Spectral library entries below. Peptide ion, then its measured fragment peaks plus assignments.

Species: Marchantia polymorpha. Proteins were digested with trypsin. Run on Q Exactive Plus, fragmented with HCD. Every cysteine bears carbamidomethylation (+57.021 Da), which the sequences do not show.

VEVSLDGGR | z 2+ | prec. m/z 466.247
```text
102.055=0.25 = immonium E
112.087=0.02 = immonium R-NH3
114.250=0.02
117.066=0.02
129.066=0.07
129.103=0.05
130.086=0.03
136.076=0.03
147.113=0.05
158.092=0.05 = y1-NH3
159.113=0.04 = internal VS-CO
169.097=0.02 = internal VS-H2O
173.128=0.05
175.120=0.10 = y1
183.113=0.06
187.107=0.05 = internal VS
195.931=0.02
197.129=0.33
197.416=0.02
201.123=0.89 = a2
201.142=0.04
215.139=0.51
225.123=0.13
229.118=0.97 = b2
242.148=0.04
243.134=0.07
244.166=0.10
246.156=0.08
266.385=0.02
272.136=0.04 = y3-NH3
282.182=0.02
288.128=0.02
289.162=0.44 = y3
298.141=0.04 = internal EVS-H2O
300.192=0.02 = a3
316.148=0.03 = internal EVS
318.677=0.06
326.171=0.05
327.681=0.03
328.189=0.03 = b3
347.202=0.16
348.527=0.02
354.166=0.08
356.126=0.02
387.164=0.03 = y4-NH3
397.210=0.03 = b4-H2O
403.112=0.02
404.186=0.19 = y4
415.218=0.03 = b4
415.448=0.02
448.251=0.35
473.457=0.02
517.271=0.20 = y5
561.337=0.31
586.298=0.02 = y6-H2O
587.278=0.03 = y6-NH3
604.305=0.77 = y6
672.368=0.08
685.366=0.03 = y7-H2O
690.378=0.41
703.373=1.00 = y7
814.396=0.05 = y8-H2O
832.418=0.22 = y8
```
Est. probability: 0.99

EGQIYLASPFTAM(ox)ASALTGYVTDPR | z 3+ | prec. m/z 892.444
```text
101.071=0.07 = immonium Q
120.081=0.06 = immonium F
136.075=0.07 = immonium Y
170.092=0.04
175.118=0.06 = y1
218.095=0.05
226.118=0.05
246.090=0.10
248.160=0.03
272.171=1.00 = y2
277.155=0.04 = internal IY
297.119=0.12 = b3-H2O
315.129=0.16 = b3
343.197=0.03 = internal ASAL
346.176=0.04 = internal PFT
359.173=0.09
372.223=0.03
382.207=0.04
387.197=0.04 = y3
400.217=0.04 = a4
410.202=0.05 = b4-H2O
428.212=0.06 = b4
473.270=0.19
488.245=0.04 = y4
546.243=0.03
563.282=0.03 = a5
573.264=0.05 = b5-H2O
587.311=0.07 = y5
591.278=0.07 = b5
635.285=0.04 = internal PFTAM(ox)A
637.795=0.05
694.334=0.04
701.361=0.04
704.336=0.04
722.315=0.05
750.377=0.08 = y6
758.385=0.13
775.399=0.08 = b7
793.352=0.03
807.396=0.27 = y7
860.413=0.09
862.425=0.08 = b8
873.413=0.06
880.375=0.04
898.434=0.04 = y17-H2O++
907.440=0.07 = y17++
908.444=0.28 = y8
944.433=0.04
1001.470=0.12
1021.527=0.14 = y9
1030.514=0.06
1088.504=0.13
1090.476=0.03
1092.558=0.07 = y10
1106.533=0.03
1110.527=0.06
1161.491=0.06
1179.598=0.09 = y11
1187.575=0.11
1188.556=0.04
1250.622=0.05 = y12
1274.577=0.05
1275.561=0.05
1286.632=0.04
```
Est. probability: 0.90

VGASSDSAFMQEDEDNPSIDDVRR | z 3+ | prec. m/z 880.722
```text
101.071=0.10 = immonium Q
120.081=0.13 = immonium F
129.102=0.10 = a2
147.113=0.07
157.097=0.53 = b2
175.119=0.17 = y1
183.112=0.11
185.164=0.22
198.088=0.07 = internal GAS-H2O
213.159=0.24
216.099=0.12 = internal GAS
228.134=0.44 = b3
234.143=0.07
235.107=0.07
272.171=1.00
315.164=0.07 = b4
430.288=0.15 = y3
479.252=0.08 = y8++
536.277=0.20 = y9++
545.314=0.09 = y4
602.310=0.09
642.351=0.08
658.313=0.16 = y11++
715.823=0.13 = y12++
743.397=0.09
764.334=0.07
780.348=0.09 = y13++
821.361=0.26
835.868=0.08 = y14-NH3++
844.370=0.22 = y14++
856.423=0.07
872.438=0.09
909.895=0.31 = y15++
950.398=0.24
976.477=0.07
983.430=0.48 = y16++
1000.512=0.08
1018.949=0.39 = y17++
1060.553=0.25
1061.035=0.21
1062.462=0.53 = y18++
1066.511=0.08
1071.544=0.14 = y9
1110.966=0.07 = y19-H2O++
1111.577=0.10
1113.455=0.18
1114.510=0.18
1119.985=0.37 = y19++
1154.491=0.07 = y20-H2O++
1163.499=0.56 = y20++
1198.507=0.09 = y21-NH3++
1202.602=0.23
1207.021=0.58 = y21++
1207.496=0.29
1213.608=0.10
1242.521=0.40 = y22++
1271.043=0.56 = y23++
1272.026=0.14
1300.645=0.11
1313.546=0.10
1400.561=0.12
1401.651=0.07
1547.630=0.12
1896.122=0.07
```
Est. probability: 0.99

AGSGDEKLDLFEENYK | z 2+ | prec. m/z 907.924
```text
100.833=0.52
100.881=0.46
100.936=0.17
120.081=0.33 = immonium F
129.102=0.88 = y1-H2O
130.086=0.32 = y1-NH3
136.076=0.54 = immonium Y
147.113=0.59 = y1
175.119=0.37
216.098=0.22 = b3
228.134=0.17
240.133=0.17
244.165=0.16
294.180=0.35
310.176=0.48 = y2
317.109=0.19 = internal GSGD
343.157=0.18
370.135=0.28 = b5-H2O
388.146=0.29 = b5
407.265=0.28
420.202=0.17
424.217=0.53 = y3
478.300=0.36
499.177=0.24 = b6-H2O
500.230=0.44
501.238=0.51
502.278=0.20
517.191=0.18 = b6
553.259=0.51 = y4
566.272=0.45
613.313=0.22
614.320=0.35
645.286=0.29 = b7
681.049=0.16
682.304=0.56 = y5
696.322=0.20 = b13++
714.357=0.18 = y11++
740.354=0.32 = b8-H2O
748.730=0.18
758.362=0.55 = b8
800.385=0.22 = y13++
829.367=0.50 = y6
835.377=0.16 = y14-NH3++
843.372=0.27
843.892=0.45 = y14++
872.401=0.37 = y15++
873.390=0.38 = b9
889.483=0.86
895.416=0.23
898.918=0.70 = precursor-H2O++
942.453=0.50 = y7
986.468=0.44 = b10
1057.487=0.85 = y8
1061.471=0.16
1061.989=0.17
1068.547=0.18
1093.496=0.58
1133.536=0.33 = b11
1170.567=1.00 = y9
1171.554=0.18
1262.578=0.21 = b12
1298.641=0.46 = y10
1391.612=0.29 = b13
1505.660=0.27 = b14
```
Est. probability: 0.99

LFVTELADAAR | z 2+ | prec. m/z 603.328
```text
102.055=0.06 = immonium E
105.056=0.04
120.081=0.59 = immonium F
127.087=0.13
129.102=0.10
130.087=0.05
136.076=0.06
147.112=0.10
157.133=0.07 = internal LA-CO
173.128=0.08 = internal VT-CO
175.089=0.06
175.119=0.16 = y1
177.086=0.04
183.112=0.05 = internal VT-H2O
185.128=0.07 = internal LA
185.164=0.04
199.180=0.68
201.123=0.14 = internal VT
204.134=0.04
212.102=0.07
215.139=0.08 = internal EL-CO
219.149=0.08 = internal FV-CO
227.175=0.44
231.097=0.06 = internal TE
233.164=0.95 = a2
243.133=0.09 = internal EL
246.155=0.04 = y2
247.143=0.03 = internal FV
261.159=0.89 = b2
294.179=0.07
312.154=0.04
317.192=0.24 = y3
326.171=0.03 = internal TEL-H2O
330.169=0.03
331.124=0.04
344.182=0.04 = internal TEL
348.192=0.03 = internal FVT
360.228=0.07 = b3
407.263=0.05
432.219=0.12 = y4
443.256=0.04
444.208=0.04
461.273=0.04 = b4
503.256=0.30 = y5
573.252=0.05
593.826=0.04
616.340=0.37 = y6
638.312=0.03
650.345=0.03
727.363=0.03
737.381=0.18
745.382=0.33 = y7
846.429=1.00 = y8
848.413=0.03
866.422=0.23
927.489=0.05 = y9-H2O
945.497=0.77 = y9
979.507=0.50
995.462=0.03
1002.516=0.03
1020.486=0.03
1091.519=0.03
1092.580=0.20
1109.510=0.04
```
Est. probability: 0.99